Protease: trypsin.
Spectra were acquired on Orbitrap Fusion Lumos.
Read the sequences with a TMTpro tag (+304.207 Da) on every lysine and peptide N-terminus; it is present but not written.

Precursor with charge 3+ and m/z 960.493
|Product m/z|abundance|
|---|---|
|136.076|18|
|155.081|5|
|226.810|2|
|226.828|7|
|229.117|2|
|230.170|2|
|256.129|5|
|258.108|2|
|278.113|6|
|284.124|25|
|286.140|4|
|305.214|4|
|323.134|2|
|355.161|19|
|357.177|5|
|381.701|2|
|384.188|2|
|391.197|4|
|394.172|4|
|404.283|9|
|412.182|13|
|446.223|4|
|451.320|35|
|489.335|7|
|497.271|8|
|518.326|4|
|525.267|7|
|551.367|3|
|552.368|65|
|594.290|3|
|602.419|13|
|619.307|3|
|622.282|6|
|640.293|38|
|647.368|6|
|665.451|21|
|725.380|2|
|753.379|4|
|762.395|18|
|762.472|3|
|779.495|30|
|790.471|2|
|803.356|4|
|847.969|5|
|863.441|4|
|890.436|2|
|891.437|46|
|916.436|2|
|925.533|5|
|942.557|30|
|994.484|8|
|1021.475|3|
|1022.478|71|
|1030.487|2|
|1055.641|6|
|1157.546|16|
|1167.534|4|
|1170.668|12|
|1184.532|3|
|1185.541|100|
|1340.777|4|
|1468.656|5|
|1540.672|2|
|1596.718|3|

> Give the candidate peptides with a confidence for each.
VNEDEMYPGEAGIDIYNLTK (firm)

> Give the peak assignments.
immonium Y at 136.076, PG internal at 155.081, ID internal at 229.117, GEA internal at 258.108, YN internal at 278.113, PGE internal at 284.124, GID internal at 286.140, whole tag at 305.214, PGEA internal at 355.161, AGID internal at 357.177, IYN internal at 391.197, b1 at 404.283, PGEAG internal at 412.182, y1 at 451.320, b2 at 518.326, PGEAGI internal at 525.267, y2 at 552.368, b3 at 647.368, y3 at 665.451, b4 at 762.395, y4-NH3 at 762.472, y4 at 779.495, y13++ at 847.969, a5 at 863.441, b5 at 891.437, y5-NH3 at 925.533, y5 at 942.557, a6 at 994.484, b6 at 1022.478, y6 at 1055.641, a7 at 1157.546, b7-H2O at 1167.534, y7 at 1170.668, b7 at 1185.541, y9 at 1340.777, b10 at 1468.656, b12 at 1596.718

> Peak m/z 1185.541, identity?
m/z: 1185.541 | Ion: b7 | Description: the first 7 residues (VNEDEMY), charge 1+

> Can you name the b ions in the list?
b1, b2, b3, b4, b5, b6, b7, b10 and b12.

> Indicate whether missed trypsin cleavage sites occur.
No missed cleavages.